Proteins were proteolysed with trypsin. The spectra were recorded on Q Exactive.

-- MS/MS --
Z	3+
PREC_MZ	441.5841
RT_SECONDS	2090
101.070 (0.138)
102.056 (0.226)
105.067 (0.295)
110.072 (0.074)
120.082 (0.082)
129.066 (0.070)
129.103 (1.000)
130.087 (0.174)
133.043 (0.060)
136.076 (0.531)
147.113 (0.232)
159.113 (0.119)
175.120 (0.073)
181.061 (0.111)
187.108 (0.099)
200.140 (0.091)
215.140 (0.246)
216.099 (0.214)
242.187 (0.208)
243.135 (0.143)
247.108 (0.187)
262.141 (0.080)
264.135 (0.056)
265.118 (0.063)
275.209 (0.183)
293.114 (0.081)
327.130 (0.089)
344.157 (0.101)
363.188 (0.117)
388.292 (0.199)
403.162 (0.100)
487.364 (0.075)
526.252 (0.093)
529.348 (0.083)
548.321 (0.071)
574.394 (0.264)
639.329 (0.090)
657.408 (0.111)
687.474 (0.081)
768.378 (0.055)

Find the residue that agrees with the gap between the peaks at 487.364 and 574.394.
The gap is 87.030, which matches serine (S), residue mass 87.032.

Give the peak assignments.
m/z 147.113: y1+ +K
m/z 275.209: y2+ +K
m/z 388.292: y3+ +L
m/z 487.364: y4+ +V
m/z 574.394: y5+ +S
m/z 687.474: y6+ +I
m/z 216.099: b2+ +SQ
m/z 344.157: b3+ +Q
m/z 129.103: y1-H2O+
m/z 130.087: y1-NH3+
m/z 327.130: b3-NH3+
m/z 101.070: immonium Q
m/z 102.056: immonium E
m/z 136.076: immonium Y

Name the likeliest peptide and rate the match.
SQQYEISVLKK
Match probability: 99%